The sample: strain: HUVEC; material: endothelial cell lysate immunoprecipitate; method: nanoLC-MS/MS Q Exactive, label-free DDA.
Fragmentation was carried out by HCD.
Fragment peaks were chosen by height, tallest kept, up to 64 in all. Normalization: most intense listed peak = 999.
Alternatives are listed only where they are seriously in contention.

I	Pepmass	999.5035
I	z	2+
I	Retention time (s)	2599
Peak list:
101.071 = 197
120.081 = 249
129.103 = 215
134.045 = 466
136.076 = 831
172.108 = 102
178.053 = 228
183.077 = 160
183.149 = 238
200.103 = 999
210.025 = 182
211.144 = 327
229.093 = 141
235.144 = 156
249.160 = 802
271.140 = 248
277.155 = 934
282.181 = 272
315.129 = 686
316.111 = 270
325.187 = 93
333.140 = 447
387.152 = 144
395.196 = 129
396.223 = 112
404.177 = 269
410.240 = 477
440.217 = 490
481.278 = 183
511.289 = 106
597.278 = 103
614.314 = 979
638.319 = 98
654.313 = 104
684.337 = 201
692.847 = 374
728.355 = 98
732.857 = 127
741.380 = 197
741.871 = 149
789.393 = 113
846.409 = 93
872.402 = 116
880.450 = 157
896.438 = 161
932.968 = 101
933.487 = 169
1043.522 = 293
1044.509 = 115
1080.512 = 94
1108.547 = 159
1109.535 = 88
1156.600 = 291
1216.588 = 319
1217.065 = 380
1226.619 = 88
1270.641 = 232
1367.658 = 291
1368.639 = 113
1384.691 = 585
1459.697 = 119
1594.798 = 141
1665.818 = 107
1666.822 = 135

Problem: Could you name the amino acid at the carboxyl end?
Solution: Aspartate (D)

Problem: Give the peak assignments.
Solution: [(134.045, "y1 +D"), (333.140, "y3 +QA"), (404.177, "y4 +A"), (614.314, "y6 +PL"), (728.355, "y7 +N"), (1216.588, "y11"), (1459.697, "y13 +DK"), (277.155, "b2 +YL"), (440.217, "b3 +Y"), (654.313, "b5 +VD"), (896.438, "b7 +KN"), (1043.522, "b8 +F"), (1156.600, "b9 +I"), (1270.641, "b10 +N"), (1384.691, "b11 +N"), (692.847, "b11^2"), (741.380, "b12^2 +P"), (932.968, "b16^2"), (315.129, "y3-H2O"), (316.111, "y3-NH3"), (387.152, "y4-NH3"), (597.278, "y6-NH3"), (1367.658, "b11-NH3"), (684.337, "b11-NH3^2"), (732.857, "b12-NH3^2"), (789.393, "b13-NH3^2"), (249.160, "a2"), (172.108, "AQ-CO internal"), (183.149, "PL-CO internal"), (200.103, "AQ internal"), (211.144, "PL internal"), (229.093, "NN internal"), (271.140, "AQA internal"), (282.181, "PLA internal"), (325.187, "NPL internal"), (396.223, "NPLA internal"), (410.240, "PLAQ internal"), (481.278, "PLAQA internal"), (101.071, "Imm-Q"), (120.081, "Imm-F"), (136.076, "Imm-Y")]

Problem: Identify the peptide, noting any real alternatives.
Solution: YLYVDKNFINNPLAQAD
Assignment confidence: almost certain, 99%
Next best: -

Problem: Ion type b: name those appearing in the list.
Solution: b2, b3, b5, b7, b8, b9, b10, b11, b12 and b16.